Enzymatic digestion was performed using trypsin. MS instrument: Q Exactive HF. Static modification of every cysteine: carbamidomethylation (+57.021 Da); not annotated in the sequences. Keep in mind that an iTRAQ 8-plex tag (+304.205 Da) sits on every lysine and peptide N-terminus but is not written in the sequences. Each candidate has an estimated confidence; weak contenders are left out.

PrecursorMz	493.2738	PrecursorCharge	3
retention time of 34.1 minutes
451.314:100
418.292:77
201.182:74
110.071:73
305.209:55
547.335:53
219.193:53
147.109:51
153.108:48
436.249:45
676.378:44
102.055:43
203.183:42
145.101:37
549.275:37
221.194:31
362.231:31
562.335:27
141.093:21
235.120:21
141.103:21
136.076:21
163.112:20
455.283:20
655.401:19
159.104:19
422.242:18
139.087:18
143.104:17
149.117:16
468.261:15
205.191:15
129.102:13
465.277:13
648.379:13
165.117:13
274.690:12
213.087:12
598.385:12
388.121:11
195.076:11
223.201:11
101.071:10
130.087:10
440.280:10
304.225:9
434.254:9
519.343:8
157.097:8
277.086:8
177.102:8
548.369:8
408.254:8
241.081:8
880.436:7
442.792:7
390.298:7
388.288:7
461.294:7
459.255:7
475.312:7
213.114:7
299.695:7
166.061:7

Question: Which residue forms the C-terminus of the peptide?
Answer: Lysine, i.e. K.

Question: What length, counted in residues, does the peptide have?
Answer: 7 residues long.

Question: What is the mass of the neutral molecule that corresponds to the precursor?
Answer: The value is 1476.800 Da, the product of (m/z − 1.00728) and 3.

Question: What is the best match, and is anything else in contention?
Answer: LEEM[+15.9949]GFK
ID confidence: near certain

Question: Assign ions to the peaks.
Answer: y1 at 451.314; y2 at 598.385; y2++ at 299.695; y3 at 655.401; b1 at 418.292; b2 at 547.335; b3 at 676.378; b5 at 880.436; a1 at 390.298; a2 at 519.343; a3 at 648.379; immonium E at 102.055; tag ion at 305.209

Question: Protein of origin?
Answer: Septin 11 (SEPTIN11, A0A8C2QRR2), residues 381 to 387 (shared; other genes: 1).

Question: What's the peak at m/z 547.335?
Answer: The ion b2 gives the peak at m/z 547.335; it corresponds to the first 2 residues (LE), charge 1+.

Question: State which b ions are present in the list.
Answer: b1, b2, b3 and b5.